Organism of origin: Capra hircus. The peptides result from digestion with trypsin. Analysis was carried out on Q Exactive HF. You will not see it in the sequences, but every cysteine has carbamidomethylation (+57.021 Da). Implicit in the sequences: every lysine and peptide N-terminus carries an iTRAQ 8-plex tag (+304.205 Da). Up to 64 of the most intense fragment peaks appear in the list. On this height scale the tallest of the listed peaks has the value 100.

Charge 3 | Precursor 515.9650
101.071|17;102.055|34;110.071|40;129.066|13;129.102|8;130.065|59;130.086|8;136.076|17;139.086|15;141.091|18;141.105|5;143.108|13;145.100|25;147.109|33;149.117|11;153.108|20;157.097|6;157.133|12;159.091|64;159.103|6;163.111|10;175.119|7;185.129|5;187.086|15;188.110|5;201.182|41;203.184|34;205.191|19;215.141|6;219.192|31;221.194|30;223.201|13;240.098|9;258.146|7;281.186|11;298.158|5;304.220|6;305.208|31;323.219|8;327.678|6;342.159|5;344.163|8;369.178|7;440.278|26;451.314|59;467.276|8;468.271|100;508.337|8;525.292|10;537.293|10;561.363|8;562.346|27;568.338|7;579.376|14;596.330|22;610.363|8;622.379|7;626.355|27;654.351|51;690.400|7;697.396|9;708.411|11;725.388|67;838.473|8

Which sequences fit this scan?
YWALEQK - confident

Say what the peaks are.
ion	m/z
y1	451.314
y2	579.376
y3	708.411
b1	468.271
b2	654.351
b3	725.388
b4	838.473
y2-H2O	561.363
y2-NH3	562.346
y3-H2O	690.400
a1	440.278
a2	626.355
a3	697.396
imm(Q)	101.071
imm(E)	102.055
imm(Y)	136.076
imm(W)	159.091
intact tag	305.208